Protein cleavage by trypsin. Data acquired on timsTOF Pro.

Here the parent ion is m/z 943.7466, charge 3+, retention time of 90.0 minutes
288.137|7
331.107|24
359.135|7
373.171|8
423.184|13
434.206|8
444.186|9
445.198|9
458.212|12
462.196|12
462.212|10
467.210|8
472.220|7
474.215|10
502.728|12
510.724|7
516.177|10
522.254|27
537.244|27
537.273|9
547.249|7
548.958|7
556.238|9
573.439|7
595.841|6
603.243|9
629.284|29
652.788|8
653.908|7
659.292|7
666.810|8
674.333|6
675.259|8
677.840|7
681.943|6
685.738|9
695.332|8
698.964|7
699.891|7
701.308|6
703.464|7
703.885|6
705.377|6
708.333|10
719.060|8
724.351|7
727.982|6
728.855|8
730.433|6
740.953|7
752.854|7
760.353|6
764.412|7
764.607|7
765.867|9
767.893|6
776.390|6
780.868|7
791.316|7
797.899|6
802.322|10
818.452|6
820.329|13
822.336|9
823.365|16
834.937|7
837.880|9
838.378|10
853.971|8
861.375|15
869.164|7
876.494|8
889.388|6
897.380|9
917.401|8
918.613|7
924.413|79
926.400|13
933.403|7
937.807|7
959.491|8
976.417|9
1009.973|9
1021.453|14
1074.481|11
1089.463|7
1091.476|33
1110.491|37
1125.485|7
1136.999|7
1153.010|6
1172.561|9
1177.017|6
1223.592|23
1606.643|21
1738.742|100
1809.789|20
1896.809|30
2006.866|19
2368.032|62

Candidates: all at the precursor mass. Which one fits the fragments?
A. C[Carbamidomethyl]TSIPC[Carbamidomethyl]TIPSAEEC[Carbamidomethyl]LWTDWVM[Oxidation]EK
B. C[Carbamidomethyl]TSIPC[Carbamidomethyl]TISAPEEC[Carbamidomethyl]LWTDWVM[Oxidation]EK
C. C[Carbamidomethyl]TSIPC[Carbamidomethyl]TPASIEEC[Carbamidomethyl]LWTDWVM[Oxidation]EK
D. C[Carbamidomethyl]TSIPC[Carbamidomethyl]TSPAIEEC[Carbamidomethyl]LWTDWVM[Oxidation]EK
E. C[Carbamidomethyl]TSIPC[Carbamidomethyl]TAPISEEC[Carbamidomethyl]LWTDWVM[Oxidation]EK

C[Carbamidomethyl]TSIPC[Carbamidomethyl]TISAPEEC[Carbamidomethyl]LWTDWVM[Oxidation]EK, option B. Matching b and y ions: 14 for A, 17 for B, 13 for C, 12 for D and 12 for E.

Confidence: firm
Annotated peaks:
1738.742 y13
924.413 y7
2368.032 y19
1110.491 y8
1091.476 b10
1896.809 y15
522.254 y4
331.107 b3-H2O
1223.592 y9
1606.643 b14
1809.789 y14
2006.866 b17
823.365 y6
861.375 y13-NH3++
820.329 b7
423.184 y3
462.196 b4
802.322 b7-H2O
516.177 internal PEEC[Carbamidomethyl]
708.333 y5
444.186 b4-H2O
434.206 a4
933.403 b8
472.220 internal IPC[Carbamidomethyl]T
359.135 internal PC[Carbamidomethyl]T